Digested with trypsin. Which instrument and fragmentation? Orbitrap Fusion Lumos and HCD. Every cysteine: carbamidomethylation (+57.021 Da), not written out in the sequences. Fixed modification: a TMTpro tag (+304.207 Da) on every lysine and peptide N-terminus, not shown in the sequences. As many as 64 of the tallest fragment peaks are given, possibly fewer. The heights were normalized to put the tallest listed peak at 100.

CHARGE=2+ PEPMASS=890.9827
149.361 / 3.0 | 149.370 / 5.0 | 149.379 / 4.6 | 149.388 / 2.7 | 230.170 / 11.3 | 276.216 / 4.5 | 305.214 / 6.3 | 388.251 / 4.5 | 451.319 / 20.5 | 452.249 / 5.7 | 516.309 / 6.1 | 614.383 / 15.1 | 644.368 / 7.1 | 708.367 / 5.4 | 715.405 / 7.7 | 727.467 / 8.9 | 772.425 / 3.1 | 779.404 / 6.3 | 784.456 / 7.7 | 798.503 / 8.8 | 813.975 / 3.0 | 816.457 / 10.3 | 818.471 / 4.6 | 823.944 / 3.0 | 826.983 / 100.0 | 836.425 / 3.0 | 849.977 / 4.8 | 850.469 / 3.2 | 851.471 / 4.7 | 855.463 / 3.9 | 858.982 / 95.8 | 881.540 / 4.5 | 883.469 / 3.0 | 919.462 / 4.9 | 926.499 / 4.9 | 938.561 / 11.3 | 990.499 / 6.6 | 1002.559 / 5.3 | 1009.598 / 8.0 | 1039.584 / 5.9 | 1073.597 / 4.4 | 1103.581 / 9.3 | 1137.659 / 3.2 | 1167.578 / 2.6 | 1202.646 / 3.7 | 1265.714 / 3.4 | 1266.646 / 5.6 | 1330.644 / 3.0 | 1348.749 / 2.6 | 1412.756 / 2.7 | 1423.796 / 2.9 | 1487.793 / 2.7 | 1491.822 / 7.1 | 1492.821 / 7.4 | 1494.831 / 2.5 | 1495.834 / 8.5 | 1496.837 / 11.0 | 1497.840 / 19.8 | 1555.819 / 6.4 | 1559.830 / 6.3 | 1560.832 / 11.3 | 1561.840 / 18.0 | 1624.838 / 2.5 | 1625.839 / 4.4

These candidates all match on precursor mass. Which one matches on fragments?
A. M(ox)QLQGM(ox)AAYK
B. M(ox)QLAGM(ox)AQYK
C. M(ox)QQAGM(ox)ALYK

Candidate C: M(ox)QQAGM(ox)ALYK. How many b and y ions match? 5 for A, 5 for B and 12 for C.

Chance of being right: 99%
Annotated peaks:
y1	451.32
y2	614.38
y3	727.47
y4	798.50
y6	1002.56
y7	1073.60
b1	452.25
b3	708.37
b4	779.40
b5	836.43
b8	1167.58
b9	1330.64
y5-CH4SO	881.54
y6-CH4SO	938.56
y7-CH4SO	1009.60
y8-CH4SO	1137.66
y9-CH4SO	1265.71
b2-CH4SO	516.31
b3-CH4SO	644.37
b4-CH4SO	715.41
b5-CH4SO	772.43
b6-CH4SO	919.46
b7-CH4SO	990.50
b8-CH4SO	1103.58
b9-CH4SO	1266.65
precursor-CH4SO++	858.98
tag ion	305.21